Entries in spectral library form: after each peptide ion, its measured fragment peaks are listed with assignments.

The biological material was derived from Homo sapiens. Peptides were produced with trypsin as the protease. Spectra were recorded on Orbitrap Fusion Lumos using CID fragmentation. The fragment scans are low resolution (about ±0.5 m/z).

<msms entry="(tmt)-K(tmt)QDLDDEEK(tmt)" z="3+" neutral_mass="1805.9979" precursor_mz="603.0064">
<m_z>230.2 280.2 294.2 344.2 358.2 367.1 376.2 379.8 415.8 447.2 457.2 458.2 459.2 471.2 472.3 481.2 487.3 488.2 499.1 500.2 502.2 505.3 514.2 529.2 529.9 531.2 531.9 538.7 542.3 543.2 558.2 560.2 573.3 574.2 578.4 585.1 586.3 587.4 597.0 616.4 634.3 635.4 637.9 651.9 672.4 673.3 702.5 716.5 725.4 749.4 750.3 789.4 816.4 817.7 825.2 826.2 827.0 830.5 840.5 864.5 977.5 978.5 1058.6 1092.4</m_z>
<rel>5 2 2 2 5 7 9 4 100 2 2 4 13 4 7 5 2 5 2 7 5 11 5 5 79 74 2 5 2 12 2 10 2 16 2 2 4 66 13 2 28 2 3 11 2 2 2 9 6 30 4 9 11 10 54 37 23 2 2 8 30 4 2 2</rel>
<label>"" "" "b1²⁺" "" "" "" "y1" "" "b3²⁺" "" "" "" "" "" "b4²⁺" "" "y2-H2O" "" "" "" "" "y2" "" "" "b5²⁺" "" "" "" "" "" "" "" "" "" "b6-H2O²⁺" "" "" "b6²⁺ or b1" "precursor-H2O³⁺" "y3-H2O" "y3" "y3+i" "" "b7²⁺" "" "" "" "b8²⁺" "" "y4" "y4+i" "" "" "" "" "" "" "b3" "" "y5" "y6" "y6+i" "b5" "y7"</label>
</msms>
Est. probability: 0.99

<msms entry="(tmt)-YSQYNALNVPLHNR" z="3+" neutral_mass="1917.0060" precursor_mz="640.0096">
<m_z>278.1 289.1 318.8 348.3 368.1 386.3 393.2 409.2 416.8 425.3 426.2 443.3 461.0 462.1 470.1 478.8 480.2 481.7 512.8 517.3 518.2 526.7 529.9 535.3 539.4 559.2 574.4 576.3 583.6 592.3 597.5 607.0 608.1 609.3 613.9 618.6 619.3 620.3 624.0 625.0 628.7 631.3 634.2 636.4 735.4 736.4 771.5 801.5 815.5 832.4 849.4 850.5 872.5 880.7 881.7 885.4 956.4 957.4 962.5 1033.6 1069.5 1183.5 1184.3 1282.6</m_z>
<rel>7 7 19 5 4 4 5 5 4 5 14 23 4 8 14 100 6 9 16 4 7 11 23 29 9 4 4 9 12 8 6 9 47 5 17 61 56 8 24 5 22 10 11 29 19 4 24 5 11 4 51 10 7 20 14 22 59 8 12 5 14 14 4 13</rel>
<label>"" "y2" "y5²⁺" "" "y6²⁺" "" "b1" "y3-NH3" "" "y7²⁺" "y3" "b5²⁺" "" "" "" "b6²⁺" "b2" "y8²⁺" "" "y9²⁺" "" "" "" "b7²⁺" "y4" "" "y10²⁺" "" "" "b8²⁺" "" "" "b3" "b3+i" "" "" "y5-NH3" "y5-NH3+i" "" "" "" "" "precursor-H2O³⁺" "y5" "y6" "y6+i" "" "" "b12²⁺" "y7-NH3" "y7" "y7+i" "b13²⁺" "" "" "b5" "b6" "b6+i" "y8" "y9" "b7" "b8" "b8+i" "b9"</label>
</msms>
Est. probability: 0.99

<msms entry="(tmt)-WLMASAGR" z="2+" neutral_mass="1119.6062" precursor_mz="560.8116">
<m_z>175.1 230.1 373.1 376.2 388.2 389.2 400.9 416.2 417.2 422.7 433.2 447.3 461.1 462.2 491.6 494.2 497.3 515.3 527.7 528.5 529.3 530.3 537.2 538.9 540.2 541.3 543.3 544.5 545.2 546.3 548.9 549.7 552.3 555.4 592.3 593.2 607.4 625.3 660.3 661.4 700.3 705.4 706.3 731.4 732.3 746.4 801.4 818.4 819.4 871.4 872.4 889.4 890.5 891.6 892.4 946.5 947.5 948.4 962.4 963.5 964.4 965.4 966.5 967.5</m_z>
<rel>10 55 10 83 14 12 12 51 35 10 13 15 22 13 12 8 19 16 9 11 63 47 16 12 27 11 37 56 13 27 9 13 100 11 34 50 8 10 18 40 14 56 92 25 46 16 12 16 44 9 16 10 33 16 68 11 56 10 8 96 83 75 62 57</rel>
<label>"y1" "" "y4-NH3" "" "a1" "" "" "b1" "" "" "" "" "y5" "" "" "" "" "" "" "" "b2" "" "" "" "" "" "" "" "" "" "" "" "" "" "y6" "" "" "" "b3" "" "" "y7" "" "b4" "" "" "" "b5" "" "b6-H2O" "" "b6" "" "" "" "b7" "" "" "" "" "" "" "" ""</label>
</msms>
Est. probability: 0.99